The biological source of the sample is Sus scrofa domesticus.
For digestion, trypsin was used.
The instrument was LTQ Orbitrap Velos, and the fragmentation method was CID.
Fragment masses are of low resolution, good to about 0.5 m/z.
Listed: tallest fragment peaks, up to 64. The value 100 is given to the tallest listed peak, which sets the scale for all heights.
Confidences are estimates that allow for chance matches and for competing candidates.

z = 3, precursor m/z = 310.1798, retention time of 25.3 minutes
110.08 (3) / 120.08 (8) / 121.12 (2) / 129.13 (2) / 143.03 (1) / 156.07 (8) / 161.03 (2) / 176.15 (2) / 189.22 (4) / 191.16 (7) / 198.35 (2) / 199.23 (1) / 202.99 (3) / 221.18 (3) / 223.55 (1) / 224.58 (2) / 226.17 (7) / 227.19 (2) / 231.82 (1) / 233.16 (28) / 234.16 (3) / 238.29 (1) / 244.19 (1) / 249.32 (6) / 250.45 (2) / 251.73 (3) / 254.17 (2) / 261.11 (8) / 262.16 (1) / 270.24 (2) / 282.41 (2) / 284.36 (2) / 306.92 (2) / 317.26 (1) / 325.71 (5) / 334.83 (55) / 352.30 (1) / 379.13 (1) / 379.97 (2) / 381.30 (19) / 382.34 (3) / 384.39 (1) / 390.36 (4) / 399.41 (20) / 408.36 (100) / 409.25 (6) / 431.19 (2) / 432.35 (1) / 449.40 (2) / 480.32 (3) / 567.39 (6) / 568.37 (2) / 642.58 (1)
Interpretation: IFTSVPKH (very strong, 99%)
Precursor error: -0.2 ppm
Intensity explained: 76%
Residues whose order the peaks leave open: P6-K7
Peak labels:
110.08 (3) Imm-H / 120.08 (8) Imm-F / 121.12 (2) ? / 129.13 (2) ? / 143.03 (1) ? / 156.07 (8) y1 / 161.03 (2) ? / 176.15 (2) ? / 189.22 (4) ? / 191.16 (7) y3++ / 198.35 (2) ? / 199.23 (1) ? / 202.99 (3) ? / 221.18 (3) ? / 223.55 (1) ? / 224.58 (2) ? / 226.17 (7) ? / 227.19 (2) ? / 231.82 (1) ? / 233.16 (28) a2 / 234.16 (3) ? / 238.29 (1) ? / 244.19 (1) ? / 249.32 (6) ? / 250.45 (2) ? / 251.73 (3) ? / 254.17 (2) ? / 261.11 (8) b2 / 262.16 (1) ? / 270.24 (2) ? / 282.41 (2) ? / 284.36 (2) ? / 306.92 (2) ? / 317.26 (1) ? / 325.71 (5) ? / 334.83 (55) y6++ / 352.30 (1) ? / 379.13 (1) ? / 379.97 (2) ? / 381.30 (19) y3 / 382.34 (3) y3 iso1 / 384.39 (1) ? / 390.36 (4) ? / 399.41 (20) y7-H2O++ / 408.36 (100) y7++ / 409.25 (6) ? / 431.19 (2) ? / 432.35 (1) ? / 449.40 (2) b4 / 480.32 (3) y4 / 567.39 (6) y5 / 568.37 (2) y5 iso1 / 642.58 (1) ?